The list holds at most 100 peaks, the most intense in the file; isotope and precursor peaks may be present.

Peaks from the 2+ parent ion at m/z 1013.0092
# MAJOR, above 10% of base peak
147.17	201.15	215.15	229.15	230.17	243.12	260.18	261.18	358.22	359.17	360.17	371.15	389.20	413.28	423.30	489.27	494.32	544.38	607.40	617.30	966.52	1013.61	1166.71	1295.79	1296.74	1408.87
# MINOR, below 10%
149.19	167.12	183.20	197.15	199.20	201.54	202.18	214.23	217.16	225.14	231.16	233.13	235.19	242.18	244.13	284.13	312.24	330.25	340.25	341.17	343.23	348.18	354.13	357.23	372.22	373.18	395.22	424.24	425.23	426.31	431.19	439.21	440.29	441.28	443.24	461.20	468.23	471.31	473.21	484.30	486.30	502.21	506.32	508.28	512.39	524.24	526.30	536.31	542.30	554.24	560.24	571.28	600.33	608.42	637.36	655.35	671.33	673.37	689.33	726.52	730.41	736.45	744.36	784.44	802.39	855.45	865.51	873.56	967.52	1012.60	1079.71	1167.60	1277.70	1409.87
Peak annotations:
m/z 147.17: y1+ +K
m/z 260.18: y2+ +L
m/z 423.30: y3+ +Y
m/z 494.32: y4+ +A
m/z 607.40: y5+ +L
m/z 736.45: y6+ +E
m/z 865.51: y7+ +E
m/z 966.52: y8+ +T
m/z 1079.71: y9+ +L
m/z 1166.71: y10+ +S
m/z 1295.79: y11+ +E
m/z 1408.87: y12+ +I
m/z 229.15: b2+ +DL
m/z 358.22: b3+ +E
m/z 489.27: b4+ +M
m/z 617.30: b5+ +Q
m/z 730.41: b6+ +I
m/z 242.18: y2-H2O+
m/z 243.12: y2-NH3+
m/z 1277.70: y11-H2O+
m/z 340.25: b3-H2O+
m/z 471.31: b4-H2O+
m/z 600.33: b5-NH3+
m/z 201.15: a2+
m/z 330.25: a3+
m/z 461.20: a4+
m/z 359.17: b3+ isotope
m/z 424.24: y3+ isotope
m/z 608.42: y5+ isotope
m/z 967.52: y8+ isotope
m/z 1167.60: y10+ isotope
m/z 1296.74: y11+ isotope
m/z 1409.87: y12+ isotope
Possible identities:
- DLEMQIESLTEELAYLK: very high
Formula: C89H145N19O32S; Calculated mass: 2024.0024 Da; Mass error: +0.7 ppm; Matched intensity: 57%; Bonds covered: 15 of 16; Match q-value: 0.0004; From protein: Keratin, type I cytoskeletal 10 (KRT10, P13645); Taxon: Homo sapiens; Precursor neutral mass: 2024.004 Da; Specificity: one end was not made by the enzyme; Residues the ladder does not order: D1-L2

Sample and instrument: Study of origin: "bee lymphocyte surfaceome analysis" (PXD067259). The sample is from Apis mellifera. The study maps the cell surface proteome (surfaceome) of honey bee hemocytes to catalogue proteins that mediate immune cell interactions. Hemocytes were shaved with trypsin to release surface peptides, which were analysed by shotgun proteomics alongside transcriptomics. Experimental condition: material: hemocytes; extract: cell-surface tryptic shaving peptides. Protein digestion was performed with trypsin. Data were collected with HCD fragmentation on Orbitrap Exploris 240. Fragments were measured at unit resolution, so match them within 0.5 m/z.